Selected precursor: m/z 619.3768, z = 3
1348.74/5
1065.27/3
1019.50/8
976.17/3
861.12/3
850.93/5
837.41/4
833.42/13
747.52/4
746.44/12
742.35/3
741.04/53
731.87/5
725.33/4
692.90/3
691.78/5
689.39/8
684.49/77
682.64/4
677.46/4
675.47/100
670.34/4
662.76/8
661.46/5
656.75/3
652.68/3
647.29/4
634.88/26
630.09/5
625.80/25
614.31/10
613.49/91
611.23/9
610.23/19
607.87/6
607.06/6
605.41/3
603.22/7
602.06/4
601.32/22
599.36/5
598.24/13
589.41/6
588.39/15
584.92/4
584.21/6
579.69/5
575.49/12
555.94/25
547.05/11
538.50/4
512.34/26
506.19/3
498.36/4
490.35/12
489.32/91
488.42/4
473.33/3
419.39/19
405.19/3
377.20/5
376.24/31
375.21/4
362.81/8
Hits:
  [TMT6plex]-FPHLLWSGTVLK[TMT6plex]	99%
Formula: C85[13C]8H144N18[15N]2O19; Calculated monoisotopic mass: 1855.1126 Da; Mass error: -2.2 ppm; Cleavages seen: 9 of 11; From protein: Phosphatidylinositol 4-kinase alpha (PI4KA, P42356); Residues whose order the peaks leave open: F1-P2, H3-L4
What each peak is: {"y1": 376.24, "y2": 489.32, "y3": 588.39, "y4": 689.39, "y5": 746.44, "y6": 833.42, "y7": 1019.50, "y10²⁺": 691.78, "b4²⁺": 362.81, "b5": 837.41, "b5²⁺": 419.39, "b6²⁺": 512.34, "b7²⁺": 555.94, "b8²⁺": 584.21, "b9²⁺": 634.88, "b10²⁺": 684.49, "b11²⁺": 741.04, "b7-H2O²⁺": 547.05, "b8-H2O²⁺": 575.49, "b9-H2O²⁺": 625.80, "b10-H2O²⁺": 675.47, "precursor-H2O³⁺": 613.49, "y2 13C": 490.35, "y3 13C": 589.41, "y5 13C": 747.52}

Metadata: The biological source of the sample is Homo sapiens. The protease here was trypsin. Tandem mass spectra were obtained on Orbitrap Fusion by means of CID fragmentation. Fragment tolerance: 0.5 m/z.